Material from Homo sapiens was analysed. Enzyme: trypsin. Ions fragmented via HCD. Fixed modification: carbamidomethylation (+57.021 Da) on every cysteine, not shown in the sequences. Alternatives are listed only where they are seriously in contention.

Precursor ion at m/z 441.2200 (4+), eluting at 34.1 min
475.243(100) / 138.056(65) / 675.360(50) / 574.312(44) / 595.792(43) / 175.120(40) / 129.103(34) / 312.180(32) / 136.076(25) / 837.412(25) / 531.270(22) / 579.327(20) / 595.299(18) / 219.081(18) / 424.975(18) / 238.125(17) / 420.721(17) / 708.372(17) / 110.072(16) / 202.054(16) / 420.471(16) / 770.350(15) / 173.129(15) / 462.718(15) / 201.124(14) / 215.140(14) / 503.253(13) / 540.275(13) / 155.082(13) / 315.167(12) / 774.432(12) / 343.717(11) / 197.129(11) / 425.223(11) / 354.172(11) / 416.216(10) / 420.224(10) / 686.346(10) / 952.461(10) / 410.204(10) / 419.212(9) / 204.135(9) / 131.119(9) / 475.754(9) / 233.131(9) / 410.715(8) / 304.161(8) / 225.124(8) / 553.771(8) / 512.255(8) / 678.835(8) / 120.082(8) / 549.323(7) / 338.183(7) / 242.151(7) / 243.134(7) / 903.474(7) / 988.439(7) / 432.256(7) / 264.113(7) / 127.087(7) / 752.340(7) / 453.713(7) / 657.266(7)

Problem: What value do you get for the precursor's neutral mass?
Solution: By the relation M = (m/z − 1.00728) × 4, M is 1760.851 Da.

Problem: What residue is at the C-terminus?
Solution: R, arginine.

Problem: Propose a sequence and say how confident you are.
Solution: AM[Oxidation]LGTHTMEVTVYHR [98%]

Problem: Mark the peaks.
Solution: immonium H 110.072; immonium Y 136.076; b2-CH4SO 155.082; y1 175.120; b2 219.081; y3^2 238.125; y2 312.180; y5^2 338.183; y3 475.243; y4 574.312; y5 675.360; y6 774.432; y7 903.474

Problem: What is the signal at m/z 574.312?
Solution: mz=574.312; ion=y4; description=the last 4 residues (VYHR), charge 1+

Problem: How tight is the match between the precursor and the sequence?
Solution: Theoretical m/z = 441.2157, thus error = +9.7 ppm.